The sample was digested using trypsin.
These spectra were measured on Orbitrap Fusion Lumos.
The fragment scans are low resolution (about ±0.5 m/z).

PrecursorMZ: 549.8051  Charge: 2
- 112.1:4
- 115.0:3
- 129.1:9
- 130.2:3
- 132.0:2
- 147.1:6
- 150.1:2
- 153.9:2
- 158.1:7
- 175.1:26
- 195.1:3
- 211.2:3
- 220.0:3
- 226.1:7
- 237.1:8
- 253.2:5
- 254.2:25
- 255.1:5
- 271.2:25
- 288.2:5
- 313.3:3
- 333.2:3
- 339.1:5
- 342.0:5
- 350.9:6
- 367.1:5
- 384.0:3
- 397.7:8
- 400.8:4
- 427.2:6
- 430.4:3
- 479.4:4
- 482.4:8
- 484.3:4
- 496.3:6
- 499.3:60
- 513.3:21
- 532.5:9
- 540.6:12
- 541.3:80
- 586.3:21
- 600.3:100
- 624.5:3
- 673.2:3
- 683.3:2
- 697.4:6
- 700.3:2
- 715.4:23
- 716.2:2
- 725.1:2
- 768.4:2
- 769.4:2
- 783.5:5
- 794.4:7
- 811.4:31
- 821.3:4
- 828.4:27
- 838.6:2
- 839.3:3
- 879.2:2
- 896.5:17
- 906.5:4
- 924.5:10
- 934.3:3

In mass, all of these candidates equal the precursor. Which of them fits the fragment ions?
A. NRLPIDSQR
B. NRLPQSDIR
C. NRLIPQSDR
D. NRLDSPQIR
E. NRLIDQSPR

NRLDSPQIR, choice D. Match counts for b and y ions: 7 for A, 8 for B, 7 for C, 14 for D and 6 for E.

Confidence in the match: firm
Fragment annotation: {"158.1": "y1-NH3", "175.1": "y1", "253.2": "b2-H2O", "254.2": "b2-NH3", "271.2": "b2 or y2-NH3", "288.2": "y2", "496.3": "y4-NH3", "499.3": "b4", "513.3": "y4", "541.3": "p-H2O²⁺", "586.3": "b5", "600.3": "y5", "683.3": "b6", "697.4": "y6-H2O", "715.4": "y6", "716.2": "y6+i", "794.4": "b7-NH3", "811.4": "b7", "828.4": "y7", "896.5": "a8", "906.5": "b8-H2O", "924.5": "b8"}